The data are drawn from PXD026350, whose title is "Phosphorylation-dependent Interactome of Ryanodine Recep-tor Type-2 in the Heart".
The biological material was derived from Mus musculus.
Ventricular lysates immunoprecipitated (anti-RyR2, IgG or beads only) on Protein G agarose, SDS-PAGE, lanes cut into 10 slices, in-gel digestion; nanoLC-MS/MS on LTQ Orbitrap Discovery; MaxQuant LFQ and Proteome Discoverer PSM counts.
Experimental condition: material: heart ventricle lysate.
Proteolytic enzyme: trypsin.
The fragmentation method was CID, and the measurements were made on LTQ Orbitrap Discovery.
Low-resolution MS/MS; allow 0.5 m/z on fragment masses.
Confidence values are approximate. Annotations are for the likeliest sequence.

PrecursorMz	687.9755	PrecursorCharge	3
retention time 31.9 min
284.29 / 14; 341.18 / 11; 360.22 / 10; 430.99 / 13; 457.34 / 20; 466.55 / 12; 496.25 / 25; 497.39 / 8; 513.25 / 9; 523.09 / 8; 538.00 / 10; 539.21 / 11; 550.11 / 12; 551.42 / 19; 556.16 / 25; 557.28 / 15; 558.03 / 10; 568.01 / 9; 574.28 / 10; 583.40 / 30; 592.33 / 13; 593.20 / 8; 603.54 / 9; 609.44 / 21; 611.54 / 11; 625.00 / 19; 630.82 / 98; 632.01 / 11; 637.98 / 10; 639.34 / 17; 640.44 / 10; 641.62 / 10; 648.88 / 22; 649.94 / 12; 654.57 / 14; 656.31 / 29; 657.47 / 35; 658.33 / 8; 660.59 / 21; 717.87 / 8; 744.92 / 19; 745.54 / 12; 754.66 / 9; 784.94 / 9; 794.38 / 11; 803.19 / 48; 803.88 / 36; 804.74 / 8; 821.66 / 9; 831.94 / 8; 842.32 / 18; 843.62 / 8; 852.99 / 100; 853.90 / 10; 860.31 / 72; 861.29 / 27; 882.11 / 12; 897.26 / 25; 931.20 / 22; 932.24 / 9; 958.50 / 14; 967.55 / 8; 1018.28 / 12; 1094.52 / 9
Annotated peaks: 496.25: y4; 656.31: y5; 803.19: y6; 860.31: y7; 931.20: y8; 1018.28: y9; 583.40: y10 2+; 852.99: y15 2+; 556.16: b5; 897.26: b8; 958.50: b17 2+; 539.21: b5-NH3; 497.39: y4 13C; 861.29: y7 13C; 932.24: y8 13C
Best match: [Carbamidomethyl]-DGKVVEPDM[Oxidation]SAGFC[Carbamidomethyl]PDHK 0.75; or another sequence or form 0.25
Measured neutral mass: 2060.905 Da